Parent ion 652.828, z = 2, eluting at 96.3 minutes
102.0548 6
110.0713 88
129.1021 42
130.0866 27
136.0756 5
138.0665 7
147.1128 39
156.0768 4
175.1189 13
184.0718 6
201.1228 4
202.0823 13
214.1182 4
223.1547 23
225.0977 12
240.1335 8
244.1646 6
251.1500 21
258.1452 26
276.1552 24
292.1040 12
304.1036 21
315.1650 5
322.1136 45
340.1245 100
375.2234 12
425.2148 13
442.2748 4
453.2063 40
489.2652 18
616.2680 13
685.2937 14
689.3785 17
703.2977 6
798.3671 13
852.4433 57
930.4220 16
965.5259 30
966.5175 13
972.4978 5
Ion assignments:
imm(E): 102.05
imm(H): 110.07
y1-H2O: 129.10
y1-NH3: 130.09
imm(Y): 136.08
y1: 147.11
internal SI: 201.12
internal NV: 214.12
internal HI-CO: 223.15
internal SH: 225.10
internal HI: 251.15
y2-H2O: 258.15
y2: 276.16
internal SIN: 315.17
b3-H2O: 322.11
b3: 340.12
y3: 375.22
a4: 425.21
b4: 453.21
y4: 489.27
b5: 616.27
b6-H2O: 685.29
y6: 689.38
b6: 703.30
b7-H2O: 798.37
y7: 852.44
b8: 930.42
y8: 965.53
Ranking:
1. DSHIYSINVEK - 99%
Modified residues: none
Chemical formula: C57H89N15O20
Theoretical neutral mass: 1303.6408 Da
Source protein: Large ribosomal subunit protein uL15 (rplO, P56040)
Protein positions: 70-80
Organism: Helicobacter pylori
Order not shown by the fragments: D1-H3

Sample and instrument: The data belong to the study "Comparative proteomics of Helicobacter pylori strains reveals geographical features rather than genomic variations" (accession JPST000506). Sample details: organism: Helicobacter pylori. Peptides were produced with trypsin as the protease.